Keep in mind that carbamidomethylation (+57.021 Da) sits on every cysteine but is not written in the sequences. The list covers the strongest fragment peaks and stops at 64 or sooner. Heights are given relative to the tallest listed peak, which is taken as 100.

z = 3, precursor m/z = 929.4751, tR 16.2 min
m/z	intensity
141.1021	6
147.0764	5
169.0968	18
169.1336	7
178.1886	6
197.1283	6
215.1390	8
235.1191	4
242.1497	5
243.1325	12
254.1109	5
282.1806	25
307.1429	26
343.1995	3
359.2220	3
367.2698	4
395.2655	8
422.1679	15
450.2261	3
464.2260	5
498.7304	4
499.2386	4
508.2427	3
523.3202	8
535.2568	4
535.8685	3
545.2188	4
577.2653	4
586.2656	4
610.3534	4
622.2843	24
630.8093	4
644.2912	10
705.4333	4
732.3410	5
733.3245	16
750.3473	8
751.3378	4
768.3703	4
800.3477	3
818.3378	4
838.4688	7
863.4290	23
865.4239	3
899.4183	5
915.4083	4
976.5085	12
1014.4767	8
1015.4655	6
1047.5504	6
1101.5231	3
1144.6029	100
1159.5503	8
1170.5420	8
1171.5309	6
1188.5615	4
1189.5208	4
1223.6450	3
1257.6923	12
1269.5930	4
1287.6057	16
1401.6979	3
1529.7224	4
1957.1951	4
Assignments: 1144.6029 = y_10, 307.1429 = y_2, 282.1806 = int(LPA), 622.2843 = y_5, 863.4290 = y_7, 169.0968 = int(PA), 733.3245 = y_6-NH3, 1287.6057 = b_12, 422.1679 = y_3, 243.1325 = int(LE), 1257.6923 = y_11, 976.5085 = y_8, 644.2912 = int(PHYM(ox)V), 1014.4767 = b_9, 1170.5420 = b_11-H2O, 215.1390 = int(LE-CO), 523.3202 = int(PALLQ), 395.2655 = int(LPAL), 750.3473 = y_6, 169.1336 = int(PV-CO), 1047.5504 = y_9, 141.1021 = int(PA-CO), 197.1283 = int(PV), 242.1497 = int(LQ), 732.3410 = y_6-H2O, 147.0764 = a_2, 254.1109 = b_3-H2O, 768.3703 = b_7, 535.2568 = y_4, 1529.7224 = b_14, 235.1191 = int(PH), 545.2188 = int(PHYM(ox)), 1269.5930 = b_12-H2O, 610.3534 = int(PALLQS), 915.4083 = b_8, 498.7304 = b_9-H2O++, 450.2261 = b_5-H2O, 1101.5231 = b_10
Top candidate: SSPVPHYM(ox)VSSVLELPALLQSIDCK
P(correct): 0.99
Mods: oxidation on M8
Elemental formula: C123H200N30O39S2
Calculated monoisotopic mass: 2785.4030 Da
Precursor error: +0.2 ppm
Order not shown by the fragments: S1-Y7, S11-V12, L13-E14, C24-K25

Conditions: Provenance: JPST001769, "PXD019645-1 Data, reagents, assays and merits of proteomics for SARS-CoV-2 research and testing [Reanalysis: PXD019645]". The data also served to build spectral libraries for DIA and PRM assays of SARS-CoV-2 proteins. Digestion: trypsin. Data were collected on Orbitrap Fusion Lumos.